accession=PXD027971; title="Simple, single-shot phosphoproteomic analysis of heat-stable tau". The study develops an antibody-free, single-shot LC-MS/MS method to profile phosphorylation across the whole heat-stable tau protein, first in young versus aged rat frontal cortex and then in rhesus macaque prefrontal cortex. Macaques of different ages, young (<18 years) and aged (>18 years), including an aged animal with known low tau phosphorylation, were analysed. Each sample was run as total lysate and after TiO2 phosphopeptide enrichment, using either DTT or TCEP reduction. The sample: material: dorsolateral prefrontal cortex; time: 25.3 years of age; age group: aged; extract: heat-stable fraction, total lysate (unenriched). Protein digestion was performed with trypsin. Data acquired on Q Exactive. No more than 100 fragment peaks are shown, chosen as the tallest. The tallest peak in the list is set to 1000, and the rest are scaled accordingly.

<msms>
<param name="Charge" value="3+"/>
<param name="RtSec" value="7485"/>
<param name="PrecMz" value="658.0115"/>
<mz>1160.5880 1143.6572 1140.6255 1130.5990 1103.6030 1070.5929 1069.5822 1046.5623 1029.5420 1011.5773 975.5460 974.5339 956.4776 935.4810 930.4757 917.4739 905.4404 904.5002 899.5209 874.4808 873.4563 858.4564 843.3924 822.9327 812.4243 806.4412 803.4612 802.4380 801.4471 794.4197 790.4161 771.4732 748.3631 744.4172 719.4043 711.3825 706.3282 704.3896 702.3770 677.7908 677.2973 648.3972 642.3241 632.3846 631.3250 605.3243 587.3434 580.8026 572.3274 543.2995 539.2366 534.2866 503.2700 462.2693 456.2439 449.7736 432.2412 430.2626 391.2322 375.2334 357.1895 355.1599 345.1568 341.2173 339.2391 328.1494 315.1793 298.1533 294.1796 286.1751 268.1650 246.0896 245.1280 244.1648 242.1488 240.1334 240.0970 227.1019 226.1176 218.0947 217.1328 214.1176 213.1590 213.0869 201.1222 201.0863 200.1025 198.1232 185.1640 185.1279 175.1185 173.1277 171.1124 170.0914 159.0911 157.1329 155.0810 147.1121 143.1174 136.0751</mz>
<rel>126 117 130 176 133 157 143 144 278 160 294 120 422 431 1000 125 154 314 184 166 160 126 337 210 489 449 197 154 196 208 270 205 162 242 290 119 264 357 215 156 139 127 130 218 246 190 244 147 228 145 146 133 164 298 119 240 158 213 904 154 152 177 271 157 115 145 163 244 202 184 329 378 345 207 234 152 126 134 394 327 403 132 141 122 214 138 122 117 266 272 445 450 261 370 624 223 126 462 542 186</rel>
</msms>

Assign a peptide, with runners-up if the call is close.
{"GLWKPETPQESSGLAPFK": "99%"}

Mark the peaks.
y1 147.1121 | y2 294.1796 | y3 391.2322 | y4 462.2693 | y7 719.4043 | y8 806.4412 | y9 935.4810 | y11 1160.5880 | y11^2 580.8026 | y12^2 631.3250 | b2 171.1124 | b3 357.1895 | b6 711.3825 | b7 812.4243 | y7-17 702.3770 | y9-18 917.4739 | b7-18 794.4197 | a2 143.1174 | int(GLA) 242.1488 | int(PET) 328.1494 | int(PQE) 355.1599 | int(KPET) 456.2439 | Imm-W 159.0911